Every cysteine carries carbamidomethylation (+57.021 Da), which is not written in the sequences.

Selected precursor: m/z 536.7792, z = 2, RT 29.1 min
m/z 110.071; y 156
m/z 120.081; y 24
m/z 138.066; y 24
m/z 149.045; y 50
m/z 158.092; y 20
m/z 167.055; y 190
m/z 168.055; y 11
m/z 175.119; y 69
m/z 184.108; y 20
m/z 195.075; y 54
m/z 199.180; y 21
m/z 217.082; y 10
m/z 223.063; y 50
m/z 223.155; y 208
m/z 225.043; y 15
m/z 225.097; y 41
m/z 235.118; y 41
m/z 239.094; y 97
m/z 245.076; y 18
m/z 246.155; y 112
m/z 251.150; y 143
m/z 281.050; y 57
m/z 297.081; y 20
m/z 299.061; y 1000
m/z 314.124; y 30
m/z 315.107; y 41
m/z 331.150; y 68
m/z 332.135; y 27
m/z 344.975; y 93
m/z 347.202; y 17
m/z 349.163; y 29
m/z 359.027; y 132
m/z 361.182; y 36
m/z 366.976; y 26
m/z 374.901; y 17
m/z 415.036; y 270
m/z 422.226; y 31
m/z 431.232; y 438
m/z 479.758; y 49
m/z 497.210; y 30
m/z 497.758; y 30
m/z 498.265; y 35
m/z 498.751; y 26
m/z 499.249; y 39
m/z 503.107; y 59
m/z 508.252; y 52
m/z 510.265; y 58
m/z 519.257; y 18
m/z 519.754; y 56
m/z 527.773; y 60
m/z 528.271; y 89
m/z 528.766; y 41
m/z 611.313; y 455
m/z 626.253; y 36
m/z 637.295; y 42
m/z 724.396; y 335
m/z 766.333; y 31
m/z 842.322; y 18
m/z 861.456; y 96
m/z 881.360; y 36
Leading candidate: NPHITYTAR (99%)
Share of listed intensity explained: 48% | Bond coverage: 8 of 8 | Protein match: Leucine-rich repeat neuronal protein 1 (LRRN1, Q6UXK5) | Location: 565-573 | Taxon: Homo sapiens | Precursor neutral mass: 1071.544 Da | Residues the ladder does not order: none
Identified fragments: {"110.071": "imm(H)", "158.092": "y1-NH3", "175.119": "y1", "184.108": "a2", "195.075": "b2-NH3", "223.155": "int(HI-CO)", "235.118": "int(PH)", "246.155": "y2", "251.150": "int(HI)", "331.150": "b3-H2O", "332.135": "b3-NH3", "347.202": "y3", "349.163": "b3", "422.226": "y7-H2O++", "431.232": "y7++", "479.758": "y8++", "510.265": "y4", "527.773": "p-H2O++", "528.271": "p-NH3++", "611.313": "y5", "724.396": "y6", "861.456": "y7"}

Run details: This one is from Homo sapiens. Fragmentation type: HCD.